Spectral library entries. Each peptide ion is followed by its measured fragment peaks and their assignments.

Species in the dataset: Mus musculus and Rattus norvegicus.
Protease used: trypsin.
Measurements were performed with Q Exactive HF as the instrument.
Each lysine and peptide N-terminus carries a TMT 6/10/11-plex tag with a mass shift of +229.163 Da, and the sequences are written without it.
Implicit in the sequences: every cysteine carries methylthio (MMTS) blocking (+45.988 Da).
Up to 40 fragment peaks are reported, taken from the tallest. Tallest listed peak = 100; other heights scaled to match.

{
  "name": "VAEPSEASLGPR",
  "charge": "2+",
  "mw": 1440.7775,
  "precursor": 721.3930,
  "peaks": [[110.071, 10], [115.086, 3], [120.080, 5], [158.091, 7, "y1-17"], [167.080, 6], [175.118, 11, "y1"], [176.158, 5], [186.152, 6], [188.158, 7], [230.169, 100, "tag ion"], [255.143, 8, "y2-17"], [296.122, 6], [298.115, 5], [301.241, 21, "a1"], [312.164, 11, "y3-17"], [318.919, 5], [329.236, 25, "b1"], [400.273, 12, "b2"], [529.314, 31, "b3"], [600.343, 7, "y6"], [689.869, 7], [913.466, 24]]
}
Match confidence: 98%